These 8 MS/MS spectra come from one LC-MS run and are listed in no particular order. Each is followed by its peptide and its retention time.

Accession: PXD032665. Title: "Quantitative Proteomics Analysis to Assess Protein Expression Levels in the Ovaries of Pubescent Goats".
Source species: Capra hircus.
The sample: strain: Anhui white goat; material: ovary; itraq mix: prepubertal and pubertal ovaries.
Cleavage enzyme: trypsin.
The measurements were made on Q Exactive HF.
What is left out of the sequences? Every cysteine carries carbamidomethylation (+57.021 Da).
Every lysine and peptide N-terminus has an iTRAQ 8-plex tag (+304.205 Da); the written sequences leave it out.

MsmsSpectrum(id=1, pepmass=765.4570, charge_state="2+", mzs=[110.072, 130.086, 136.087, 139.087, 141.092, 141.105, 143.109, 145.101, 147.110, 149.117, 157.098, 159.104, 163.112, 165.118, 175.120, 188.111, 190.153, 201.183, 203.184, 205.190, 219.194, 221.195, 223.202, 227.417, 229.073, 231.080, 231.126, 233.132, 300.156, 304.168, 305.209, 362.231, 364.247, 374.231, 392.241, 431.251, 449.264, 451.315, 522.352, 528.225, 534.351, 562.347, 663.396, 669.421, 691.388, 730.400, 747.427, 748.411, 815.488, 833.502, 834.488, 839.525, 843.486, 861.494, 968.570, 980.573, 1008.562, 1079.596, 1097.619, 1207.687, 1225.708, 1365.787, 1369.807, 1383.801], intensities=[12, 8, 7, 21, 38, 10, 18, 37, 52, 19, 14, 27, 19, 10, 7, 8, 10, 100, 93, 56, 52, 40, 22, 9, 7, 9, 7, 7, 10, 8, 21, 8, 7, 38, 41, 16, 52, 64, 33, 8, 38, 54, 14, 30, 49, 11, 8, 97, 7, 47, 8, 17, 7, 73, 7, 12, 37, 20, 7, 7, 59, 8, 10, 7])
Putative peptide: SGLEGLFAK - 99%
Fragment ions: [(300.156, "internal GLE"), (305.209, "whole tag"), (364.247, "a1"), (392.241, "b1"), (431.251, "b2-H2O"), (449.264, "b2"), (451.315, "y1"), (522.352, "y2"), (534.351, "a3"), (562.347, "b3"), (663.396, "a4"), (669.421, "y3"), (691.388, "b4"), (730.400, "b5-H2O"), (748.411, "b5"), (833.502, "a6"), (839.525, "y5"), (843.486, "b6-H2O"), (861.494, "b6"), (968.570, "y6"), (980.573, "a7"), (1008.562, "b7"), (1079.596, "b8")]
tR = 46.0 min

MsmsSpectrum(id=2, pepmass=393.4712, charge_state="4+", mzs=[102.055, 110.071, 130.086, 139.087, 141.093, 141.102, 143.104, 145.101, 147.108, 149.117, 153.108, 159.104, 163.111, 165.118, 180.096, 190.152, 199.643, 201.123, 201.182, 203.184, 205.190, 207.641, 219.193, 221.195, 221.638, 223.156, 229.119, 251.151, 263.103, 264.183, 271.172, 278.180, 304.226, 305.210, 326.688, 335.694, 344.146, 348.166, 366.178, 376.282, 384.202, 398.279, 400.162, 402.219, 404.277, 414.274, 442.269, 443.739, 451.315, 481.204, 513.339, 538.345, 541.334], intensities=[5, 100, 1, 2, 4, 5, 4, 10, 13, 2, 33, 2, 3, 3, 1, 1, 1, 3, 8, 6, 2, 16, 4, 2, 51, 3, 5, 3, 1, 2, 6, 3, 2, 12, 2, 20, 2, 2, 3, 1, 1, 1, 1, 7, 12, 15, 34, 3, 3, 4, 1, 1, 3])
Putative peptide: VHFDTESK - 98%
Fragment ions: [(102.055, "immonium E"), (110.071, "immonium H"), (271.172, "b2++"), (305.210, "whole tag"), (376.282, "a1"), (402.219, "b4++"), (404.277, "b1"), (443.739, "b5-H2O++"), (451.315, "y1"), (513.339, "a2"), (538.345, "y2"), (541.334, "b2")]
tR = 28.1 min

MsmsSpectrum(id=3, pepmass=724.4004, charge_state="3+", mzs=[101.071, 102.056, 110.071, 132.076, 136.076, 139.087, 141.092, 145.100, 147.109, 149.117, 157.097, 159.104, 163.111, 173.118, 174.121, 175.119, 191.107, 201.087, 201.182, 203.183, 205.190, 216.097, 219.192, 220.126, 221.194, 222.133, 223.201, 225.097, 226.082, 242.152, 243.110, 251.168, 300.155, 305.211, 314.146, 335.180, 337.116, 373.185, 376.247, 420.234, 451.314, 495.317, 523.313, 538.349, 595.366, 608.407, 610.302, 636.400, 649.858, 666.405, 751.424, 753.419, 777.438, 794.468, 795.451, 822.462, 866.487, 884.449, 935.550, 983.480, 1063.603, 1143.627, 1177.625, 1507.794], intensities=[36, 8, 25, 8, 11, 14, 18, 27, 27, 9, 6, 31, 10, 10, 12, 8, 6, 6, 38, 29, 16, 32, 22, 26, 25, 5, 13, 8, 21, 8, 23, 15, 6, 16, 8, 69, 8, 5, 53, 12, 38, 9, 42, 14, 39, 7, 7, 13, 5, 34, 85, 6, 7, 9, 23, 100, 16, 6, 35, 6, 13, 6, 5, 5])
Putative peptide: AFLDALQNQAEAGSK - 99%
Fragment ions: [(101.071, "immonium Q"), (102.056, "immonium E"), (201.087, "internal AE"), (216.097, "internal AGS"), (300.155, "internal LDA"), (305.211, "whole tag"), (314.146, "internal NQA"), (376.247, "b1"), (451.314, "y1"), (495.317, "a2"), (523.313, "b2"), (538.349, "y2"), (595.366, "y3"), (608.407, "a3"), (610.302, "y9-NH3++"), (636.400, "b3"), (666.405, "y4"), (751.424, "b4"), (777.438, "y5-H2O"), (794.468, "a5"), (795.451, "y5"), (822.462, "b5"), (866.487, "y6"), (935.550, "b6"), (1063.603, "b7"), (1177.625, "b8")]
tR = 47.8 min

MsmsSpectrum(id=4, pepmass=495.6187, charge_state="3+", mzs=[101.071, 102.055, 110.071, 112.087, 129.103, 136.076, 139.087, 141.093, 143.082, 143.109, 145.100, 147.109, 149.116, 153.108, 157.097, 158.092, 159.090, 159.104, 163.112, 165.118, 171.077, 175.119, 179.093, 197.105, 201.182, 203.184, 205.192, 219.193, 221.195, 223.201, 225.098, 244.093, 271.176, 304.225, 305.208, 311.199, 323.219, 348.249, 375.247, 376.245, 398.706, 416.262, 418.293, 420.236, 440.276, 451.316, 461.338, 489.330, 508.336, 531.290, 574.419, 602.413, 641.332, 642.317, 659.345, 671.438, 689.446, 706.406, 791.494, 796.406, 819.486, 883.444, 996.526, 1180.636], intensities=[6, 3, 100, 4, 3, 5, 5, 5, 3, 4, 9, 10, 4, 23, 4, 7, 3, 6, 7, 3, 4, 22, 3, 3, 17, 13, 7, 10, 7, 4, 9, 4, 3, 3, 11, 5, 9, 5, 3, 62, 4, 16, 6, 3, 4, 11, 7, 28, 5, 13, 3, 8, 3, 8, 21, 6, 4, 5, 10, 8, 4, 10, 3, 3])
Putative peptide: ALLSHQDQLR - 99%
Fragment ions: [(101.071, "immonium Q"), (110.071, "immonium H"), (112.087, "immonium R-NH3"), (158.092, "y1-NH3"), (175.119, "y1"), (197.105, "internal SH-CO"), (225.098, "internal SH"), (244.093, "internal QD"), (271.176, "y2-NH3"), (348.249, "a1"), (376.245, "b1"), (398.706, "y6++"), (416.262, "y3"), (461.338, "a2"), (489.330, "b2"), (531.290, "y4"), (574.419, "a3"), (602.413, "b3"), (641.332, "y5-H2O"), (642.317, "y5-NH3"), (659.345, "y5"), (671.438, "b4-H2O"), (689.446, "b4"), (796.406, "y6"), (883.444, "y7"), (996.526, "y8"), (1180.636, "b8-NH3")]
tR = 31.4 min

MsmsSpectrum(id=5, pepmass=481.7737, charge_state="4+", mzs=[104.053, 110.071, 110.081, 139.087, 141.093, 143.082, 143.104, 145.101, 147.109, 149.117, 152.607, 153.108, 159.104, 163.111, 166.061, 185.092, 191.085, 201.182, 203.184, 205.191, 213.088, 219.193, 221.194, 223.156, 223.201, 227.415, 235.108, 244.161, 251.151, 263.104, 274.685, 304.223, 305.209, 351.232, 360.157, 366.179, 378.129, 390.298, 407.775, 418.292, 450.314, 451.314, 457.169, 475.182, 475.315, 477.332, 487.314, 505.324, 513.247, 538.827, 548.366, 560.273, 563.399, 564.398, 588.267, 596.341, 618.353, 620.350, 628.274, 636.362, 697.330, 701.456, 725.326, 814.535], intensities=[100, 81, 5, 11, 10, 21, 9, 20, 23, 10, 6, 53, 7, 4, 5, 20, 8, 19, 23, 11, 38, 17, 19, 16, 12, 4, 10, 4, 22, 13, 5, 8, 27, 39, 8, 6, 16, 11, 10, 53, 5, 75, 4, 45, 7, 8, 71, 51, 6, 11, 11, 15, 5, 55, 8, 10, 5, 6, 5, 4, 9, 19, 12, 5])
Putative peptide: ISMPDFDLHLK - 99%
Fragment ions: [(104.053, "immonium M"), (110.071, "immonium H"), (185.092, "internal PD-CO"), (213.088, "internal PD"), (305.209, "whole tag"), (351.232, "y3++"), (378.129, "internal DFD"), (390.298, "a1"), (407.775, "y4++"), (418.292, "b1"), (451.314, "y1"), (475.182, "internal PDFD"), (477.332, "a2"), (487.314, "b2-H2O"), (505.324, "b2"), (538.827, "y6++"), (564.398, "y2"), (596.341, "y7++"), (618.353, "b3-H2O"), (636.362, "b3"), (701.456, "y3"), (814.535, "y4")]
tR = 50.3 min

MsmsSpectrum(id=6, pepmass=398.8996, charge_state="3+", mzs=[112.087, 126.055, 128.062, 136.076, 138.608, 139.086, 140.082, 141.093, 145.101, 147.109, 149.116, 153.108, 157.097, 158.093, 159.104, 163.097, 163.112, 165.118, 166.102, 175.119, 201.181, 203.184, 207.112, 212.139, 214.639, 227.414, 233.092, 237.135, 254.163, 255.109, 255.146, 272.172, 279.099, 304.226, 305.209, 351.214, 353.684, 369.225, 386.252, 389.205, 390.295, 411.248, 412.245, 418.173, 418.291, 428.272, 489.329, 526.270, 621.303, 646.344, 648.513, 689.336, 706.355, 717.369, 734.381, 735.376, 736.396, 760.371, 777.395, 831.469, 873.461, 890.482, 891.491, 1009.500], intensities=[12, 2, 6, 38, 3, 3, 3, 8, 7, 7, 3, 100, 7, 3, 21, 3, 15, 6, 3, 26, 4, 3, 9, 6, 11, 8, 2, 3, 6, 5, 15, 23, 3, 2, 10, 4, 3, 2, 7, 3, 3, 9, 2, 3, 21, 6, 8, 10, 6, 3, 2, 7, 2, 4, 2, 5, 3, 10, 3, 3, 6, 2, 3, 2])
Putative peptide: IAYDRPR - 95%
Fragment ions: [(112.087, "immonium R-NH3"), (136.076, "immonium Y"), (158.093, "y1-NH3"), (175.119, "y1"), (214.639, "y3++"), (254.163, "y2-H2O"), (255.146, "y2-NH3"), (272.172, "y2"), (305.209, "whole tag"), (353.684, "y5++"), (389.205, "y6++"), (390.295, "a1"), (411.248, "y3-NH3"), (418.291, "b1"), (428.272, "y3"), (489.329, "b2"), (526.270, "y4-NH3"), (689.336, "y5-NH3"), (706.355, "y5"), (760.371, "y6-NH3"), (777.395, "y6")]
tR = 23.9 min

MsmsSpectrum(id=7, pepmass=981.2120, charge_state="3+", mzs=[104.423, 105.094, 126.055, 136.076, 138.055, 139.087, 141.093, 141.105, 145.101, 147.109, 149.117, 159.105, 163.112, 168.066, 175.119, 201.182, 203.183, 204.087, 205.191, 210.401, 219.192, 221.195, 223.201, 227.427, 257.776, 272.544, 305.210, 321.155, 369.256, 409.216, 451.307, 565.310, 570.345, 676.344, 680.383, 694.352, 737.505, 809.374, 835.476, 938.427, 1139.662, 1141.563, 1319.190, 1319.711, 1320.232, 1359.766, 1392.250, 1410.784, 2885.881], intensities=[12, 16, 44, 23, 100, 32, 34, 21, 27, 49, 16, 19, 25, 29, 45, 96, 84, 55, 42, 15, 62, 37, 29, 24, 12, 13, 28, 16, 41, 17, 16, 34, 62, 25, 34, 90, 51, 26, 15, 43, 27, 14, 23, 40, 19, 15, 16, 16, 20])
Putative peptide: KLSSDYGVLKEDEGVAYR - 99%
Fragment ions: [(136.076, "immonium Y"), (175.119, "y1"), (305.210, "whole tag"), (321.155, "y2-NH3"), (369.256, "b1++"), (409.216, "y3"), (565.310, "y5"), (570.345, "b5++"), (676.344, "y6-H2O"), (680.383, "b7++"), (694.352, "y6"), (737.505, "b1"), (809.374, "y7"), (938.427, "y8"), (1139.662, "b5"), (1359.766, "b7")]
tR = 38.2 min

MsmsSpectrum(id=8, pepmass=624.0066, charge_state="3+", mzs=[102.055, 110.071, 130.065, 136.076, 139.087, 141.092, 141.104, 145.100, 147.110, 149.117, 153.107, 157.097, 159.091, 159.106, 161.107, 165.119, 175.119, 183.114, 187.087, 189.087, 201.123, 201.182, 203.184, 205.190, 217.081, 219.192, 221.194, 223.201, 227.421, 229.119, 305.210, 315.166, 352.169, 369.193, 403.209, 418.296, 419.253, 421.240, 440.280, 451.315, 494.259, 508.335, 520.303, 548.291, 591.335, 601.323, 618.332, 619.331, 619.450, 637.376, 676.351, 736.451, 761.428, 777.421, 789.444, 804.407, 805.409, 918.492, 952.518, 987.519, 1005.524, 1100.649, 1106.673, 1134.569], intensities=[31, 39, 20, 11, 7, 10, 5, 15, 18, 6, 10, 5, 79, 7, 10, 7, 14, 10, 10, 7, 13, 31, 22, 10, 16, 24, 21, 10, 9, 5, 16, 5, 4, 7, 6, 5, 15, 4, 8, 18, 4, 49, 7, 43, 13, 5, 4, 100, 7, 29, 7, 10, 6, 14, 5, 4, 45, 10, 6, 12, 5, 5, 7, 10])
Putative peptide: NEAWLSEVEGK - 99%
Fragment ions: [(102.055, "immonium E"), (159.091, "immonium W"), (183.114, "internal LS-H2O"), (189.087, "internal SE-CO"), (201.123, "internal LS"), (217.081, "internal SE"), (305.210, "whole tag"), (419.253, "b1"), (451.315, "y1"), (508.335, "y2"), (520.303, "a2"), (548.291, "b2"), (591.335, "a3"), (601.323, "b3-H2O"), (618.332, "p-NH3+++"), (619.331, "b3"), (637.376, "y3"), (736.451, "y4"), (805.409, "b4"), (918.492, "b5"), (952.518, "y6"), (987.519, "b6-H2O"), (1005.524, "b6"), (1134.569, "b7")]
tR = 43.9 min